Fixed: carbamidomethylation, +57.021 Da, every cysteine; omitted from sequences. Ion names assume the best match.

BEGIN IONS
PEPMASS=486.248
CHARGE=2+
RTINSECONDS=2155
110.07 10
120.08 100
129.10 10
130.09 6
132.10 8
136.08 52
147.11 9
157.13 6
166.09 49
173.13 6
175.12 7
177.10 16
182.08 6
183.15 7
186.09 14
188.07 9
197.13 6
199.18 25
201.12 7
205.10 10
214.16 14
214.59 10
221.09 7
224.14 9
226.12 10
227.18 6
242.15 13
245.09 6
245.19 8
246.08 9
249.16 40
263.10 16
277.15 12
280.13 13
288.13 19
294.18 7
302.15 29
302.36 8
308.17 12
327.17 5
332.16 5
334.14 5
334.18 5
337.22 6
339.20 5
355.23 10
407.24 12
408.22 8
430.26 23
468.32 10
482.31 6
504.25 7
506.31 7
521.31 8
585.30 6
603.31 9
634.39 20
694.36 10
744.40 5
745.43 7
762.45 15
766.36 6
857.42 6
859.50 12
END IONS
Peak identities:
mz,ion
120.08,immonium F
136.08,immonium Y
166.09,y(1)
249.16,a(2)
263.10,y(2)-NH3
277.15,b(2)
280.13,y(2)
334.14,y(3)-NH3
334.18,b(3)
504.25,b(5)-H2O
603.31,b(6)-H2O
Match: YLGTSVANF (prob. 0.98)
PTMs: none
Formula: C45H66N10O14
Calculated monoisotopic mass: 970.4760 Da
Cleavages seen: 4 of 8
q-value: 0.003
Cleavage: one end was not made by the enzyme
Order not shown by the fragments: Y1-L2, T4-A7

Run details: Species of origin: Legionella pneumophila. Proteins were proteolysed with trypsin. Peptides were fragmented with HCD and the spectra were recorded on Q Exactive.